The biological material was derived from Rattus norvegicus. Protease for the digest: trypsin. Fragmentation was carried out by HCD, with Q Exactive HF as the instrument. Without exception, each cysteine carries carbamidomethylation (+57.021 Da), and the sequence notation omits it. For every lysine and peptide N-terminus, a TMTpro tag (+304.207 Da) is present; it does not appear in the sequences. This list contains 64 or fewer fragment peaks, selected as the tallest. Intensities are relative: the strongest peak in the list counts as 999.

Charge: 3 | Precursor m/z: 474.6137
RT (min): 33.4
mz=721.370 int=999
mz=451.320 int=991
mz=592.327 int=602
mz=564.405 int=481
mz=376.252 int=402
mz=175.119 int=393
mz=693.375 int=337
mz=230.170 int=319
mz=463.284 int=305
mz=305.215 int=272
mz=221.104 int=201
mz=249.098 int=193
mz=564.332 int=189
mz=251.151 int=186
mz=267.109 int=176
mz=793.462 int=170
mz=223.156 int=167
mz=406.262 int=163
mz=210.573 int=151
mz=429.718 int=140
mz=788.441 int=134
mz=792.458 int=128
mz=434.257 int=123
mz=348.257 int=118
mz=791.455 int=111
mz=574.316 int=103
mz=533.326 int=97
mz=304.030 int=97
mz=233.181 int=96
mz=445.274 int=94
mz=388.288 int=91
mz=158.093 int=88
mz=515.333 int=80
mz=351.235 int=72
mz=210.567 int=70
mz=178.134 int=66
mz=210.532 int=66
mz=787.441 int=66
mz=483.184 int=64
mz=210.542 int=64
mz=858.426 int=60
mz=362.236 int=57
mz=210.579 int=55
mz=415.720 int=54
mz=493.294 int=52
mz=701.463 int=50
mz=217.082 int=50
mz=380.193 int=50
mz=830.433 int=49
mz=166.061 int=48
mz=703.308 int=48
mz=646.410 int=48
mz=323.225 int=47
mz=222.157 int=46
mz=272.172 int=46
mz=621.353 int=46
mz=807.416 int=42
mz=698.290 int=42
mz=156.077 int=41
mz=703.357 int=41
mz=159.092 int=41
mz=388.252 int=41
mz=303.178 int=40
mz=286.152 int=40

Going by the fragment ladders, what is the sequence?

The neutral mass is 1420.819 Da for the 3+ precursor at m/z 474.6137.

Series: y; read from: C-terminus; start: water plus a proton (19.018):
y1 451.320: +432.302 = K(+304.21)
y2 564.405: +113.085 = L/I
y3 701.463: +137.058 = H
Between the last y ion and the whole peptide (MH+): 720.36 = a gap, not read here

With a proton (1.007) as the starting point, the b ladder from the N-terminus reads:
b1 376.252: +375.245 = A with the terminal +304.21
b2 463.284: +87.032 = S
b3 592.327: +129.043 = E
b4 721.370: +129.043 = E
b5 858.426: +137.056 = H
Taking water and the last b ion from MH+ leaves 545.39 = perhaps K(+304.21) + L/I (order unknown)

The matched peptide is ASEEHLK, calculated mass 1420.817 Da. Telling L from I takes more than these masses.

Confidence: 0.99
Fragment annotation:
  721.370 b(4)
  451.320 y(1)
  592.327 b(3)
  564.405 y(2)
  376.252 b(1)
  693.375 a(4)
  463.284 b(2)
  305.215 whole tag
  249.098 int(EH-H2O)
  564.332 a(3)
  251.151 int(HL)
  267.109 int(EH)
  223.156 int(HL-CO)
  429.718 b(5)(2+)
  348.257 a(1)
  574.316 b(3)-H2O
  445.274 b(2)-H2O
  351.235 y(3)(2+)
  483.184 int(SEEH)
  858.426 b(5)
  701.463 y(3)
  217.082 int(SE)
  380.193 int(EHL)
  830.433 a(5)
  703.357 b(4)-H2O